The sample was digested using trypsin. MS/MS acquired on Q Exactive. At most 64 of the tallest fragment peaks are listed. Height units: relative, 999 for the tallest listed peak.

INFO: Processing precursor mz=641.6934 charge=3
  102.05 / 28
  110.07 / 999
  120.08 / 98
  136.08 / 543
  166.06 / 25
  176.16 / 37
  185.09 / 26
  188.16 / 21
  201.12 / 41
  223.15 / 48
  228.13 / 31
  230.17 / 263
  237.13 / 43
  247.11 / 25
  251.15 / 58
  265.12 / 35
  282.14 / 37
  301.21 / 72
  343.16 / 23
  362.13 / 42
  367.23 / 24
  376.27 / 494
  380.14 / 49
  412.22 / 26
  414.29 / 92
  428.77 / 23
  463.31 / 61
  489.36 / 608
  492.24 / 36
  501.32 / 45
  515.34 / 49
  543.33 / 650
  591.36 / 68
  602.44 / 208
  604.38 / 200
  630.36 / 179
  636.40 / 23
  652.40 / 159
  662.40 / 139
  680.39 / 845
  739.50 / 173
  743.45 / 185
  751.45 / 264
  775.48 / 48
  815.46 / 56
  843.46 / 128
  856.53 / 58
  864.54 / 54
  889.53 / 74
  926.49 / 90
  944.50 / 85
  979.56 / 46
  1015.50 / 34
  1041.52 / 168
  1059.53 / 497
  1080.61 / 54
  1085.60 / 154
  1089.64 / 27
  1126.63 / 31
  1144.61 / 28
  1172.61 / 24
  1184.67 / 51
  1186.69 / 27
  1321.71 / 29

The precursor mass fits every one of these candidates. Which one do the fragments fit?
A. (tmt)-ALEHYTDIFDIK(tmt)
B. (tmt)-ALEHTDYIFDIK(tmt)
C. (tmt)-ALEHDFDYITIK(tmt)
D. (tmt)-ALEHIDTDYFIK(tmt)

A. Matched b and y ions stand at 15 for A, 11 for B, 6 for C and 6 for D.

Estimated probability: 99%
Labelled peaks:
102.05 → immonium E
110.07 → immonium H
120.08 → immonium F
136.08 → immonium Y
230.17 → whole tag
247.11 → int YT-H2O
265.12 → int YT
301.21 → b1
362.13 → int YTD-H2O
376.27 → y1
380.14 → int YTD
414.29 → b2
489.36 → y2
515.34 → a3
543.33 → b3
604.38 → y3
652.40 → a4
680.39 → b4
751.45 → y4
815.46 → a5
843.46 → b5
864.54 → y5
926.49 → b6-H2O
944.50 → b6
979.56 → y6
1041.52 → b7-H2O
1059.53 → b7
1080.61 → y7
1144.61 → a8
1172.61 → b8